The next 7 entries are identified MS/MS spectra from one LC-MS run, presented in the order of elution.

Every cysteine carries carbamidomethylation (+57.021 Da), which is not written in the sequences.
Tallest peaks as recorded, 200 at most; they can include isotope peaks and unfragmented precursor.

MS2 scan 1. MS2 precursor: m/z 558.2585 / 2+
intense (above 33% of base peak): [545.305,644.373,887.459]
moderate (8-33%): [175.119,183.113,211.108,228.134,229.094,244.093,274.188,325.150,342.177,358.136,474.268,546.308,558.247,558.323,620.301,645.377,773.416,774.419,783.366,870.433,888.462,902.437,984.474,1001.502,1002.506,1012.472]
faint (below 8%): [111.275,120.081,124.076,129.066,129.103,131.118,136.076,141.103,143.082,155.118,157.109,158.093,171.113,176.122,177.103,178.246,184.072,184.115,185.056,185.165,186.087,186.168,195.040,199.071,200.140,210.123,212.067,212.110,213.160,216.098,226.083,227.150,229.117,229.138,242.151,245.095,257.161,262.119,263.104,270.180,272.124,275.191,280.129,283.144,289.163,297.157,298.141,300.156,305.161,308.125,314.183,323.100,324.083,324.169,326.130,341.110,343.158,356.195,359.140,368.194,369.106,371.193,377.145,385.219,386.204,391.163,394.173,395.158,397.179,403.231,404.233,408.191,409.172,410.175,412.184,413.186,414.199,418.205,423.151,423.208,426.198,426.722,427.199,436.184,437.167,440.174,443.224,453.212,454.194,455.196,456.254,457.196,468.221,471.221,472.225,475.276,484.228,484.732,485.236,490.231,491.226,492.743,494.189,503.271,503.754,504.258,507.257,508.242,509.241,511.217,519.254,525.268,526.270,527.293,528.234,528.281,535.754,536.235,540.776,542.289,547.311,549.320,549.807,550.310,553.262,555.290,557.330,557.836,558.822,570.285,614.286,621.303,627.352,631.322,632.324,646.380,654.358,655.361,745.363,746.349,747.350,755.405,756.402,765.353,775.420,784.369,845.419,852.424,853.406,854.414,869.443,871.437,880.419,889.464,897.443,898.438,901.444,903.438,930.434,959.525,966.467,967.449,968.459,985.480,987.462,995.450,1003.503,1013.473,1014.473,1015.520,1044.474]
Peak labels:
175.12 y1
289.16 y2
418.21 y3
519.25 y4
620.30 y5
783.37 y6
930.43 y7
987.46 y8
1044.47 y9
129.07 b2
186.09 b3
157.11 y1-H2O
765.35 y6-H2O
158.09 a3
120.08 immonium F
136.08 immonium Y
176.12 y1 M+1
621.30 y5 M+1
784.37 y6 M+1
Peptide call: AGGFYTTENR, probable
Chemical formula: C48H70N14O17
Probably co-isolated: INNEVAAEVR, 2+, precursor 557.80. Ions: b2 228.13, y2 274.19, b3 342.18, y3 403.23, b4 471.22, y4 474.27, y5 545.31, b5 570.29, y6 644.37, y7 773.42, y8 887.46, y9 1001.50

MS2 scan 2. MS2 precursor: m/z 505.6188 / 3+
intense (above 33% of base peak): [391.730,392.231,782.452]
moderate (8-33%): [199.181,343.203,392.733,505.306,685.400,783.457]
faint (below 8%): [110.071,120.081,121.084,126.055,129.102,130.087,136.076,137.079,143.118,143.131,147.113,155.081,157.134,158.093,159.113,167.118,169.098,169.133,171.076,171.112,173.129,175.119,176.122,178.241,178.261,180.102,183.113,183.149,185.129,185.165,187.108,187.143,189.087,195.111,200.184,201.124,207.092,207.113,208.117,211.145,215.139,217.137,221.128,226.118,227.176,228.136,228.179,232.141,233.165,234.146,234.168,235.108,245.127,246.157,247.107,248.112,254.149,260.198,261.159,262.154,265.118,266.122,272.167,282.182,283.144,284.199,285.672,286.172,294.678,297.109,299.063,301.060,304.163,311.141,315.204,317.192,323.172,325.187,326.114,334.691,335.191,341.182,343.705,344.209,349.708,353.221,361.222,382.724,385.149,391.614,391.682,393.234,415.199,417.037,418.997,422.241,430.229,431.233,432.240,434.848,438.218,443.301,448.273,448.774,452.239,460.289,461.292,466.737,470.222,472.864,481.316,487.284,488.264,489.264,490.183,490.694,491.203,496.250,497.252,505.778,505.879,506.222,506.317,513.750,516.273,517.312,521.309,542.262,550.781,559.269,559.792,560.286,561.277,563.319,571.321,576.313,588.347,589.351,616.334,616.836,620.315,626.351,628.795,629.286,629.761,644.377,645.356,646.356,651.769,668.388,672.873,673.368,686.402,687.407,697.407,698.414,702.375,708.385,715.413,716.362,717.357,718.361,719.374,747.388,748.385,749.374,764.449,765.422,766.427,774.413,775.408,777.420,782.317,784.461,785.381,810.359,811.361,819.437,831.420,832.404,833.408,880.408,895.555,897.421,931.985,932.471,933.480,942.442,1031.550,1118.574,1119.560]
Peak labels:
147.11 y1
315.20 y3
443.30 y4
645.36 y6
702.38 y7
831.42 y8
932.47 y9
466.74 y9^2+
1031.55 y10
516.27 y10^2+
1118.57 y11
559.79 y11^2+
616.33 y12^2+
672.87 y13^2+
708.39 y14^2+
171.11 b2
284.20 b3
129.10 y1-H2O
130.09 y1-NH3
201.12 y2-NH3
550.78 y11-H2O^2+
143.12 a2
616.84 y12^2+ M+1
933.48 y9 M+1
Peptide call: VALLSVTEGSDKPAK, probable
Chemical formula: C66H115N17O23
Probably co-isolated: ILPPQVVSR, 2+, precursor 504.81. Ions: y1 175.12, b2 227.18, y3 361.22, y4 460.29, y5 588.35, y6 685.40, y7 782.45

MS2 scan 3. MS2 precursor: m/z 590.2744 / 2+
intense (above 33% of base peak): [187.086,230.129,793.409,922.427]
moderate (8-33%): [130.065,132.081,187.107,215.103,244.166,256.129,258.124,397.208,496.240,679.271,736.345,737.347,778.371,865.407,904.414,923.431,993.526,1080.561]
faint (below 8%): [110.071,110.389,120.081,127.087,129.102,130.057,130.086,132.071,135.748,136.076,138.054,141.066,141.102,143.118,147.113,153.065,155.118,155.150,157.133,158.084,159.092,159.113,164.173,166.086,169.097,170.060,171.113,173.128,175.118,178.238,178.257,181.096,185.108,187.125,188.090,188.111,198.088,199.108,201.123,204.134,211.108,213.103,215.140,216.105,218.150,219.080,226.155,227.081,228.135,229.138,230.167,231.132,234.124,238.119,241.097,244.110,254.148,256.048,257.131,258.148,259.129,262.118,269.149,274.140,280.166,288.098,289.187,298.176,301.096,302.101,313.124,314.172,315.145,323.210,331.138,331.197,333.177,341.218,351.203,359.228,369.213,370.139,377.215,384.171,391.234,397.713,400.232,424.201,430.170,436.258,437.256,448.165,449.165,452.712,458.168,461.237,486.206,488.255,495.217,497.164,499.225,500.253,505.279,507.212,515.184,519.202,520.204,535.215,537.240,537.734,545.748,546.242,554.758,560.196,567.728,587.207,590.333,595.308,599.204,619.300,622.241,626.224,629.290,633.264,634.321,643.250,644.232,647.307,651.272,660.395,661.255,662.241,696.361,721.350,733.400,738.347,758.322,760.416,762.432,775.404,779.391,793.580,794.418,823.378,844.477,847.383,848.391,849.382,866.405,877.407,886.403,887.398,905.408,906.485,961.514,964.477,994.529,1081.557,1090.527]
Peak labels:
147.11 y1
244.17 y2
391.23 y3
505.28 y4
634.32 y5
721.35 y6
778.37 y7
865.41 y8
922.43 y9
554.76 y10^2+
258.12 b2
315.15 b3
129.10 y1-H2O
130.09 y1-NH3
226.16 y2-H2O
488.26 y4-NH3
424.20 y8-H2O^2+
904.41 y9-H2O
452.71 y9-H2O^2+
545.75 y10-H2O^2+
546.24 y10-NH3^2+
384.17 b4-H2O
230.13 a2
234.12 internal-NF-CO
244.11 internal-WG
262.12 internal-NF
331.14 internal-WGS
120.08 immonium F
159.09 immonium W
231.13 a2 M+1
259.13 b2 M+1
866.41 y8 M+1
923.43 y9 M+1
Peptide call: AWGSGSENFPK, confident
Chemical formula: C53H74N14O17
Probably co-isolated: VSSLPTVYGEK, 2+, precursor 590.32. Ions: b2 187.11, b3 274.14, y3 333.18, y4 496.24, y5 595.31, y6 696.36, y7 793.41, y9 993.53, y10 1080.56

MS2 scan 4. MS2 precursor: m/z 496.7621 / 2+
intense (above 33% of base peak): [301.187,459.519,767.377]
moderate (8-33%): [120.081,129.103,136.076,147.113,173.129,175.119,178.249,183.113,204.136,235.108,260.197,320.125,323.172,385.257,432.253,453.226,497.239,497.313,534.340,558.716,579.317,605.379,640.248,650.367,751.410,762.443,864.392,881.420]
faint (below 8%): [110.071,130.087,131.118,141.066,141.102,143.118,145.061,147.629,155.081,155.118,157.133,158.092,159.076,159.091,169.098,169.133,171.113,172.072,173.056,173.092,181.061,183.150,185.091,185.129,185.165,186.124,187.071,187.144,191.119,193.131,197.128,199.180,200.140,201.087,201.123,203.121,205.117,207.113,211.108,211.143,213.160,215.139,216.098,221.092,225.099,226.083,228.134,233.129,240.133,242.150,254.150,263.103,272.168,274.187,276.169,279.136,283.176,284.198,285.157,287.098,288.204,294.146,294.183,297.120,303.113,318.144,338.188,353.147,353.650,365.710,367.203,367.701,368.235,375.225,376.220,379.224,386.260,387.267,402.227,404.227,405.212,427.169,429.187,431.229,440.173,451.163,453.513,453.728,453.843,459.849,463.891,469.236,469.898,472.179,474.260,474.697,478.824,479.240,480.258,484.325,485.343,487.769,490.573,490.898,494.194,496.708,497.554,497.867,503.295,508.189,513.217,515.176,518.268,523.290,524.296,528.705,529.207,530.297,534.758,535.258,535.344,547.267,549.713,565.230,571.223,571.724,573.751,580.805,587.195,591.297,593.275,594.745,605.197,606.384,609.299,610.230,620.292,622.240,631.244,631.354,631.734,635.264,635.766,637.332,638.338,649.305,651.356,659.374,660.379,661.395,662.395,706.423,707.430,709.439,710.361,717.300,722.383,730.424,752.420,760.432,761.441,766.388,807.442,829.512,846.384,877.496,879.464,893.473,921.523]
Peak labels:
175.12 y1
274.19 y2
387.27 y3
534.34 y4
605.38 y5
706.42 y6
877.50 y8
173.06 b2
287.10 b3
158.09 y1-NH3
402.23 y7-NH3^2+
145.06 a2
120.08 immonium F
535.34 y4 M+1
606.38 y5 M+1
707.43 y6 M+1
Peptide call: DGNTAFLVR, probable
Chemical formula: C43H69N13O14
Probably co-isolated: INGMFGDIK, 2+, precursor 497.76. Ions: y1 147.11, b2 228.13, y2 260.20, b3 285.16, y3 375.23, y5 579.32, y7 767.38, y8 881.42

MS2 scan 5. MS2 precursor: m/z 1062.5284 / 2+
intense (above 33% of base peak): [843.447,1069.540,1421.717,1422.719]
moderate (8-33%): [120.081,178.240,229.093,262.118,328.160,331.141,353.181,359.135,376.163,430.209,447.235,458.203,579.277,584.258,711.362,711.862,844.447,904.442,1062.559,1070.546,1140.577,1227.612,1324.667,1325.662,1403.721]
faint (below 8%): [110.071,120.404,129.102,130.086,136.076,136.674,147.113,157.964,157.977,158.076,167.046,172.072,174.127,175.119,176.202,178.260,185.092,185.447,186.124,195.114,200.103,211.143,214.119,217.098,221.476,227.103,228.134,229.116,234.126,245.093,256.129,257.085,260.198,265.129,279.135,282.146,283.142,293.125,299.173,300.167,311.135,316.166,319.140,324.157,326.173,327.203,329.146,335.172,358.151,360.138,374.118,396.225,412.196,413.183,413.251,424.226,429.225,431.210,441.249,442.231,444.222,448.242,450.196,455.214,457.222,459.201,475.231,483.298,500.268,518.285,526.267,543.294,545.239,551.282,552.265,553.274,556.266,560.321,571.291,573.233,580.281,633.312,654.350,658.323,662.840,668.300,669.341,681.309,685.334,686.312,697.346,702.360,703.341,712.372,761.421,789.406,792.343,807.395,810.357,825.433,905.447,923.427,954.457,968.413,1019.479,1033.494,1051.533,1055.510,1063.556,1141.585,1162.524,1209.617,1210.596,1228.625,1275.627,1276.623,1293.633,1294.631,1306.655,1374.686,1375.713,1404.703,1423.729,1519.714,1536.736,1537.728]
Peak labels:
147.11 y1
260.20 y2
518.29 y4
633.31 y5
843.45 y7
1069.54 y9
1140.58 y10
1227.61 y11
1324.67 y12
662.84 y12^2+
1421.72 y13
711.36 y13^2+
1536.74 y14
262.12 b2
319.14 b3
376.16 b4
475.23 b5
703.34 b7
1055.51 b11
129.10 y1-H2O
130.09 y1-NH3
500.27 y4-H2O
1051.53 y9-H2O
1210.60 y11-NH3
1306.66 y12-H2O
1403.72 y13-H2O
1404.70 y13-NH3
702.36 y13-H2O^2+
1519.71 y14-NH3
245.09 b2-NH3
358.15 b4-H2O
359.14 b4-NH3
457.22 b5-H2O
458.20 b5-NH3
571.29 b6-NH3
685.33 b7-H2O
686.31 b7-NH3
234.13 a2
447.24 a5
172.07 internal-NG
185.09 internal-PS
195.11 internal-PP
211.14 internal-PL
214.12 internal-GGV
227.10 internal-PE
229.09 internal-NGG
256.13 internal-PSA
282.15 internal-PPS
324.16 internal-PEP
326.17 internal-IDP
327.20 internal-GGVI
328.16 internal-NGGV
353.18 internal-PPSA
374.12 internal-DEE
455.21 internal-EPLD
552.27 internal-PEPLD
579.28 internal-PPSAPE
584.26 internal-PLDEE
681.31 internal-PEPLDE
120.08 immonium F
360.14 b4-NH3 M+1
448.24 a5 M+1
580.28 internal-PPSAPE M+1
711.86 y13^2+ M+1
844.45 y7 M+1
1070.55 y9 M+1
1141.59 y10 M+1
1228.63 y11 M+1
1325.66 y12 M+1
1422.72 y13 M+1
1423.73 y13 M+2
1537.73 y14 M+1
Peptide call: FNGGVIDPPSAPEPLDEELK, confident
Chemical formula: C95H146N22O33

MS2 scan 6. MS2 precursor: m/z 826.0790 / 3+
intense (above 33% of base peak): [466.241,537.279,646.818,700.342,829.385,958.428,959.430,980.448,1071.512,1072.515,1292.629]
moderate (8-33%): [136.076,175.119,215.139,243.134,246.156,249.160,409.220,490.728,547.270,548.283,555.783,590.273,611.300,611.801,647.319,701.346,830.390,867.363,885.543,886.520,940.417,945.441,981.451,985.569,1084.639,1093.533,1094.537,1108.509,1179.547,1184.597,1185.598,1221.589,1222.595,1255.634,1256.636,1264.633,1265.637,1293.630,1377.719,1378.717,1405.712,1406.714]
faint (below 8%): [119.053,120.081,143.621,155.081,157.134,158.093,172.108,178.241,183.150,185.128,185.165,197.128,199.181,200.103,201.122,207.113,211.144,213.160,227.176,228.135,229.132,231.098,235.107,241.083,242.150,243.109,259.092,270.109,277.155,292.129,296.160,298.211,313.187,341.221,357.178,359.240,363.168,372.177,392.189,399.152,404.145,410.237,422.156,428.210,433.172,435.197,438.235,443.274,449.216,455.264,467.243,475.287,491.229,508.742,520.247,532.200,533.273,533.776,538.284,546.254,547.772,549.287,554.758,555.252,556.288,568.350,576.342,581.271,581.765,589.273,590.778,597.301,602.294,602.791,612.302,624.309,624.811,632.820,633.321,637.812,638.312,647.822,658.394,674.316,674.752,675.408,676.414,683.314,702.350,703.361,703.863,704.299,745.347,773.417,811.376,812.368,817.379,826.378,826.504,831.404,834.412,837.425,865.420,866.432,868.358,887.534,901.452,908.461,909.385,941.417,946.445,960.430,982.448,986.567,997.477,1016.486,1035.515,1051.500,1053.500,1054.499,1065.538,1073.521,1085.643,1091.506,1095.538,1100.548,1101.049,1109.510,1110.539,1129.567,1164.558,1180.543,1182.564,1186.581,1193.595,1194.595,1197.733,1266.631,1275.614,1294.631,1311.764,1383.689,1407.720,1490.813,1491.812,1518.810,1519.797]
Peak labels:
175.12 y1
246.16 y2
409.22 y3
466.24 y4
537.28 y5
700.34 y6
829.39 y7
958.43 y8
1071.51 y9
1184.60 y10
1255.63 y11
1383.69 y12
1100.55 y19^2+
277.16 b2
548.28 b4
865.42 b7
980.45 b8
490.73 b8^2+
1093.53 b9
547.27 b9^2+
1221.59 b10
611.30 b10^2+
1292.63 b11
646.82 b11^2+
1405.71 b12
703.36 b12^2+
1518.81 b13
158.09 y1-NH3
229.13 y2-NH3
449.22 y4-NH3
520.25 y5-NH3
683.31 y6-NH3
811.38 y7-H2O
940.42 y8-H2O
1053.50 y9-H2O
602.29 b10-H2O^2+
637.81 b11-H2O^2+
997.48 b17-NH3^2+
249.16 a2
837.43 a7
1065.54 a9
1193.60 a10
1264.63 a11
1377.72 a12
155.08 internal-PG
157.13 internal-AI-CO
172.11 internal-QA-CO
185.13 internal-AI
199.18 internal-IL-CO
200.10 internal-QA
207.11 internal-YA-CO
215.14 internal-LE-CO
227.18 internal-IL
231.10 internal-EE-CO
235.11 internal-YA
241.08 internal-EE-H2O
242.15 internal-LQ
243.13 internal-LE
259.09 internal-EE
292.13 internal-YAG
298.21 internal-AIL
313.19 internal-LQA
357.18 internal-DLQ
363.17 internal-AGYA
372.18 internal-LEE
404.15 internal-EEY-H2O
422.16 internal-EEY
433.17 internal-PGYD
435.20 internal-YDR
546.25 internal-PGYDL
674.32 internal-PGYDLQ
136.08 immonium Y
467.24 y4 M+1
491.23 b8^2+ M+1
538.28 y5 M+1
547.77 b9^2+ M+1
549.29 b4 M+1
602.79 b10-H2O^2+ M+1
611.80 b10^2+ M+1
612.30 b10^2+ M+2
638.31 b11-H2O^2+ M+1
647.32 b11^2+ M+1
647.82 b11^2+ M+2
701.35 y6 M+1
702.35 y6 M+2
703.86 b12^2+ M+1
830.39 y7 M+1
941.42 y8-H2O M+1
959.43 y8 M+1
960.43 y8 M+2
981.45 b8 M+1
982.45 b8 M+2
1054.50 y9-H2O M+1
1072.52 y9 M+1
1073.52 y9 M+2
1094.54 b9 M+1
1095.54 b9 M+2
1101.05 y19^2+ M+1
1185.60 y10 M+1
1194.60 a10 M+1
1222.60 b10 M+1
1256.64 y11 M+1
1265.64 a11 M+1
1266.63 a11 M+2
1293.63 b11 M+1
1294.63 b11 M+2
1378.72 a12 M+1
1406.71 b12 M+1
1407.72 b12 M+2
Peptide call: IYDRPGYDLQAILEEYAGYAR, confident
Chemical formula: C113H166N28O35
Probably co-isolated: LVQNLVVLDALDLAR, 2+, precursor 826.49. Ions: b2 213.16, b3 341.22, y3 359.24, b4 455.26, b5 568.35, y6 658.39, y7 773.42, y9 985.57, y10 1084.64, y12 1311.76

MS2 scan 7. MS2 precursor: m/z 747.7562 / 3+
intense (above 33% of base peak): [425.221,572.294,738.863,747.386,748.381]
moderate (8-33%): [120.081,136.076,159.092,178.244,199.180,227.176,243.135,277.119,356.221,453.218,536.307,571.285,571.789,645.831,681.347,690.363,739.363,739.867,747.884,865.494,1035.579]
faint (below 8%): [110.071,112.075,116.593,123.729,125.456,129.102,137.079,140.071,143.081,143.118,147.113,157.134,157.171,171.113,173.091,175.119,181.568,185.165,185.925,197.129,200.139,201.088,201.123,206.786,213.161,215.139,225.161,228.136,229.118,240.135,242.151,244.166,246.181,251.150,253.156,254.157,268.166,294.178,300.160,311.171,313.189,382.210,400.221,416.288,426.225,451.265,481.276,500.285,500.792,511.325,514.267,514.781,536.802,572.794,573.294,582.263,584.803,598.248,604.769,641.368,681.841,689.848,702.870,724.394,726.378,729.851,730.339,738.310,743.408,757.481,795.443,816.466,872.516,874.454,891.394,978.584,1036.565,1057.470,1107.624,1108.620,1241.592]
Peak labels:
147.11 y1
246.18 y2
757.48 y7
872.52 y8
1035.58 y9
251.15 b2
451.27 b4
865.49 b8
978.58 b9
1107.62 b10
129.10 y1-H2O
110.07 immonium H
120.08 immonium F
136.08 immonium Y
137.08 immonium Y M+1
1108.62 b10 M+1
Peptide call: LHISPLFGLEVYDAVDLLVK, probable
Chemical formula: C107H169N23O29

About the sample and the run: Sample: Moorella thermoacetica ATCC 39073. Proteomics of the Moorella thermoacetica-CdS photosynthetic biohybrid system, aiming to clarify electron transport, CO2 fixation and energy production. Experimental condition: strain: ATCC 39073. The proteins underwent trypsin digestion. Acquired on Orbitrap Fusion Lumos with HCD.